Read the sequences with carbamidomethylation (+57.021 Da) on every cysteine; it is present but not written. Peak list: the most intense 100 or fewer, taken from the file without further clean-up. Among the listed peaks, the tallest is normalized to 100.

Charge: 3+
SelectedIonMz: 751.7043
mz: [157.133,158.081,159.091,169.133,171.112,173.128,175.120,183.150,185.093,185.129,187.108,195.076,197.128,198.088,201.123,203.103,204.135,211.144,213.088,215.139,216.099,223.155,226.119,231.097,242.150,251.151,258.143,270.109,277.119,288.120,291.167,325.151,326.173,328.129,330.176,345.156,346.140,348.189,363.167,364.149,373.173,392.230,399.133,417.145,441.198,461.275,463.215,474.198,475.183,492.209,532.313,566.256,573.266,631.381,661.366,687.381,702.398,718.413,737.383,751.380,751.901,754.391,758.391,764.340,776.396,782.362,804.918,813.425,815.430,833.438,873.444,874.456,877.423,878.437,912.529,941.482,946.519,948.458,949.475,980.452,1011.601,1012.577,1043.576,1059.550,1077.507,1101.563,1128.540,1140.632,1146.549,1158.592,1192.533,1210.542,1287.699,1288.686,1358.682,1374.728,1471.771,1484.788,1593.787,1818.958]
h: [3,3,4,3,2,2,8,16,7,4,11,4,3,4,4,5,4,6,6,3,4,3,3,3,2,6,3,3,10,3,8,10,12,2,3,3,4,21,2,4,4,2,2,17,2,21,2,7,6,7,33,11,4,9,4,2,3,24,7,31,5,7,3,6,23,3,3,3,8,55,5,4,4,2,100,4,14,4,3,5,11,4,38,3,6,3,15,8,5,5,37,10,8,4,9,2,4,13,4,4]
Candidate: ETGM(ox)PIHIAEDPLDSVALGSGK
Certainty: almost certain
Modified residues: oxidation on M4; Formula: C96H157N25O35S; Share of listed intensity explained: 52%; Species: Streptomyces rimosus
Marked peaks: int(IA-CO) 157.133; int(VA) 171.112; int(PI-CO) 183.150; int(IA) 185.129; y2-NH3+ 187.108; a2+ 203.103; y2+ 204.135; int(PI) 211.144; b2-H2O+ 213.088; int(IH-CO) 223.155; b2+ 231.097; int(ALG) 242.150; int(IH) 251.151; y6-NH3++ 258.143; b3-H2O+ 270.109; b3+ 288.120; y3+ 291.167; int(DPL) 326.173; y4-H2O+ 330.176; y4+ 348.189; int(DSVA) 373.173; b4-H2O+ 417.145; int(DPLD) 441.198; y5+ 461.275; y6+ 532.313; y7+ 631.381; int(PIHIAE) 661.366; y8+ 718.413; b7-H2O+ 764.340; b7+ 782.362; y16++ 804.918; y9-H2O+ 815.430; y9+ 833.438; b8-H2O+ 877.423; y10+ 946.519; b9-H2O+ 948.458; y11+ 1043.576; b10-H2O+ 1077.507; b11-CH4SO+ 1146.549; y12+ 1158.592; b11-H2O+ 1192.533; b11+ 1210.542; y14+ 1358.682; y15+ 1471.771; y18+ 1818.958

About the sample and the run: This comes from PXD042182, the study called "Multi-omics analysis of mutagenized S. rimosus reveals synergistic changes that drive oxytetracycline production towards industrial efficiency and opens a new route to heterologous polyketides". The biological source of the sample is Streptomyces rimosus subsp. rimosus. Sample details: material: cells. The proteins underwent trypsin digestion. Run on Q Exactive HF. Multiply charged fragments may be listed at their singly charged m/z, since the data were charge-deconvoluted.